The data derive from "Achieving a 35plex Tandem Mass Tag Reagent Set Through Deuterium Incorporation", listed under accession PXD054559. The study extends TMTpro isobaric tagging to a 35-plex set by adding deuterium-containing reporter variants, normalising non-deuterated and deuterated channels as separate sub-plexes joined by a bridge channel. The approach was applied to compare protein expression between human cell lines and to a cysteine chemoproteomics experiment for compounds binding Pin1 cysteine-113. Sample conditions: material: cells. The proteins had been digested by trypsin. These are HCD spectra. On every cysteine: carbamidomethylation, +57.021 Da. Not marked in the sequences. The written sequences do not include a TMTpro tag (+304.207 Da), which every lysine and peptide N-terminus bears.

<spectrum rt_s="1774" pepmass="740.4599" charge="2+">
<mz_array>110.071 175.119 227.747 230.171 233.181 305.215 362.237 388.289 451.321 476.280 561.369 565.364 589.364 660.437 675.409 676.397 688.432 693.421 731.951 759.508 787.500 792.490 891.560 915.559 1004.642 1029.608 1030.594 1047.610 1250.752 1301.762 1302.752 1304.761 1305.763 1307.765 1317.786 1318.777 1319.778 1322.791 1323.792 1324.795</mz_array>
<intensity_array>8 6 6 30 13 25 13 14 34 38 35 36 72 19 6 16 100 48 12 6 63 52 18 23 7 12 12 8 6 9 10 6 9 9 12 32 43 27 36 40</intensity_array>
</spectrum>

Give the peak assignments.
451.321 = y1; 565.364 = y2; 693.421 = y3; 792.490 = y4; 891.560 = y5; 1004.642 = y6; 362.237 = b1; 476.280 = b2; 589.364 = b3; 688.432 = b4; 787.500 = b5; 915.559 = b6; 1029.608 = b7; 675.409 = y3-H2O; 676.397 = y3-NH3; 561.369 = a3; 660.437 = a4; 759.508 = a5; 731.951 = p-NH3^2+; 305.215 = intact tag

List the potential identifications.
  GNLVVQNK - confident, 99%

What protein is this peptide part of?
Protein timeless homolog (TIMELESS, Q9UNS1), residues 521 to 528.

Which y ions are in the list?
y1, y2, y3, y4, y5 and y6.

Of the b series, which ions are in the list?
b1, b2, b3, b4, b5, b6 and b7.

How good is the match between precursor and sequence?
Calc. m/z 740.4606, error -0.9 ppm.